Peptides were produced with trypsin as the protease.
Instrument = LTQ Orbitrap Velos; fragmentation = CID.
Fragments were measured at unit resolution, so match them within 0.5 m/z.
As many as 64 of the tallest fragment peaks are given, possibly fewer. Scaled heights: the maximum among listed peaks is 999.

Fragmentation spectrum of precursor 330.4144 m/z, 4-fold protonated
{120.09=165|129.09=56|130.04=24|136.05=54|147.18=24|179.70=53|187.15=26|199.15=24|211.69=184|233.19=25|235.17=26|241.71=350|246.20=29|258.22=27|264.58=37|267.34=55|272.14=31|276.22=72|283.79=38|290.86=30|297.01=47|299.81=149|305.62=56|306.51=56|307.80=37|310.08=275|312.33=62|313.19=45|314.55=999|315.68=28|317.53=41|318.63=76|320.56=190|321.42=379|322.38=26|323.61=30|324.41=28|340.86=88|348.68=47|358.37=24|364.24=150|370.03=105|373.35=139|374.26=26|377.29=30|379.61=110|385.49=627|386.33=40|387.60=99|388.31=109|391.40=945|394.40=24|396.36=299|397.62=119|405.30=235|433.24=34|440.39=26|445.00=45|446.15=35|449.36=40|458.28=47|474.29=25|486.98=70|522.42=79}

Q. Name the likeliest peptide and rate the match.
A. FKAYEEEM(+15.99)KK
Chance of being right: 90%
Runners-up: none in contention

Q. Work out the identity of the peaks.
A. imm F 120.09; imm Y 136.05; y1+ 147.18; y3++ 211.69; b5++ 320.56; y5++ 340.86; y9+++ 391.40; y6-H2O++ 396.36; y6++ or y3-NH3+ 405.30

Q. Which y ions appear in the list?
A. y1, y3, y5 and y9.